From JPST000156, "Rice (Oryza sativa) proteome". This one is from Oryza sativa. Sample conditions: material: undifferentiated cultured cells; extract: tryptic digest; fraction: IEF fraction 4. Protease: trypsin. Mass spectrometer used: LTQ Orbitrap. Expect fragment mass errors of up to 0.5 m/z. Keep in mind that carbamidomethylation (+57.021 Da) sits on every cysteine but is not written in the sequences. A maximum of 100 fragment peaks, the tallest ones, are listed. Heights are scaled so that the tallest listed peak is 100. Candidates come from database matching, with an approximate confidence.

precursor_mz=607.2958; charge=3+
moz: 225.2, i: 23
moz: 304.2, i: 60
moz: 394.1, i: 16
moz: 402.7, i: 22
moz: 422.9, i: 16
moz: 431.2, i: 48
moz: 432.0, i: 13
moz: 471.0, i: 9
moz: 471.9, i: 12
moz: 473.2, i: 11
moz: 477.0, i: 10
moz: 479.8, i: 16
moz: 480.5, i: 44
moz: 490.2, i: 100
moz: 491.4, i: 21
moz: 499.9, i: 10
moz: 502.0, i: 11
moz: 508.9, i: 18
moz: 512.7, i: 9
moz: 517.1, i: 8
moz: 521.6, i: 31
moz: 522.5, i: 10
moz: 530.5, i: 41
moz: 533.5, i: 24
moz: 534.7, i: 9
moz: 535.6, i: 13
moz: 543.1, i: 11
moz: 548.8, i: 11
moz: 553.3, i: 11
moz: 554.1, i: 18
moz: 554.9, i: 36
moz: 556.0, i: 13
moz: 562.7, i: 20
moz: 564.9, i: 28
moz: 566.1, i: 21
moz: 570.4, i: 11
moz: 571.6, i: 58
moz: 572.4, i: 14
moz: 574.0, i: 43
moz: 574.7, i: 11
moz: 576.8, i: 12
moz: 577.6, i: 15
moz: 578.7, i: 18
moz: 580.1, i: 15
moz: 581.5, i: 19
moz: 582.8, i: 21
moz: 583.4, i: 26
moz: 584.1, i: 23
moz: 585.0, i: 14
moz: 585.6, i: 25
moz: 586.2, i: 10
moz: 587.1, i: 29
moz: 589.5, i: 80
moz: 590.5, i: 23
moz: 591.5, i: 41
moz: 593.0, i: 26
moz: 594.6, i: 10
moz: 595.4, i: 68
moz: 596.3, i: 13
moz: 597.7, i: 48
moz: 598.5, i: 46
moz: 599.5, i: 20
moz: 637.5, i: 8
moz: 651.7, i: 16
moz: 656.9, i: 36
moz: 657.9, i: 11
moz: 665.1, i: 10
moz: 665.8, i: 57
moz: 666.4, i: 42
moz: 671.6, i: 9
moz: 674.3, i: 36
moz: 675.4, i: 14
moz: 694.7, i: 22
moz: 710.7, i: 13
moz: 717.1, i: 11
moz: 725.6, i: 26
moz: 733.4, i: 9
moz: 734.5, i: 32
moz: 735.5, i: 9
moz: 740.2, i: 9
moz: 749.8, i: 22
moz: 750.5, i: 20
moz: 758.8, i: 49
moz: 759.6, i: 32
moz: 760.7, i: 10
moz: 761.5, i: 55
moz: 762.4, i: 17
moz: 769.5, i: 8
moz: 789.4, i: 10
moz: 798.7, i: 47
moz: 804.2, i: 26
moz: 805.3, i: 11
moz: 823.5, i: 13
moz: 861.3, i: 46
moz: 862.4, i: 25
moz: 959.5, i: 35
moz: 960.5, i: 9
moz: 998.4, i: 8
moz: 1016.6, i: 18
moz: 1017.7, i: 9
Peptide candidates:
- SHKHDQAGPTSAIGEER - confident
Modified residues: none | Chemical formula: C74H118N26O28 | Backbone bonds with an ion: 10 of 16 | Protein match: Os03g0203000 protein (LOC_Os03g10590, Q10QA8) | Location: 241-257 | Order not fixed by the main ion series: S1-H2, H4-Q6, A12-E15
Fragment assignments:
| m/z | ion |
|---|---|
| 225.2 | b2 |
| 304.2 | y2 |
| 431.2 | b8++ |
| 473.2 | b4-NH3 or y4-NH3 |
| 479.8 | b9++ |
| 480.5 | y9++ |
| 490.2 | y4 or b4 |
| 508.9 | y10++ |
| 530.5 | b10++ |
| 574.0 | b11++ |
| 665.8 | y13++ or b13++ |
| 674.3 | y6 |
| 675.4 | y6 isotope |
| 733.4 | b6 |
| 734.5 | y14++ |
| 758.8 | b15++ |
| 761.5 | y7 |
| 762.4 | y7 isotope |
| 798.7 | y15++ |
| 823.5 | b16++ |
| 861.3 | b8 |
| 959.5 | y9 |
| 960.5 | y9 isotope |
| 1016.6 | y10 |
| 1017.7 | y10 isotope |